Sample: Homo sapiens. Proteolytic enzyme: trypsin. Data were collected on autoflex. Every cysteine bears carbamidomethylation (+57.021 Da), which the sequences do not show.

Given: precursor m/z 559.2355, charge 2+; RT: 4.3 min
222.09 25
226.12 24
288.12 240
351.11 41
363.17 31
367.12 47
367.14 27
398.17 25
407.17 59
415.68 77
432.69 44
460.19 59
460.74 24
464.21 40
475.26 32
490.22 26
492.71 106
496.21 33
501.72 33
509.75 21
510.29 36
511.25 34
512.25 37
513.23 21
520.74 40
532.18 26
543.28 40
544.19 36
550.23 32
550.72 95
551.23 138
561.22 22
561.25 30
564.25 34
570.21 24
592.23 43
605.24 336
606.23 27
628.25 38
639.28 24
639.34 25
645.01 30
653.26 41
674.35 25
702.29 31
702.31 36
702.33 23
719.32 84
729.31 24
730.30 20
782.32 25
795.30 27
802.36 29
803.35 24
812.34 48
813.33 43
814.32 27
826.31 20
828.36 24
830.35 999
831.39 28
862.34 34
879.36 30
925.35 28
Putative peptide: THNHDPQPGD
Certainty: firm
PTMs: none
Elemental formula: C45H64N16O18
Mass error: -1.8 ppm
Cleavages seen: 7 of 9
Protein match: Epidermal growth factor receptor kinase substrate 8-like protein 3 (EPS8L3, Q8TE67)
Taxon: Homo sapiens
Observed mass: 1116.456 Da
Termini: one end was not made by the enzyme
Residues whose order the peaks leave open: T1-H2, N3-H4
Peak annotations: 830.35 b7 | 605.24 b5 | 288.12 y3 | 492.71 b9(2+) | 550.72 precursor-NH3(2+) | 415.68 b7(2+) | 407.17 b7-NH3(2+) | 812.34 b7-H2O | 813.33 b7-NH3 | 464.21 b8(2+) | 628.25 y6 | 862.34 y8-NH3 | 496.21 y5-NH3 | 550.23 precursor-H2O(2+) | 702.29 b6 | 879.36 y8 | 490.22 b4 | 398.17 y4-H2O | 513.23 y5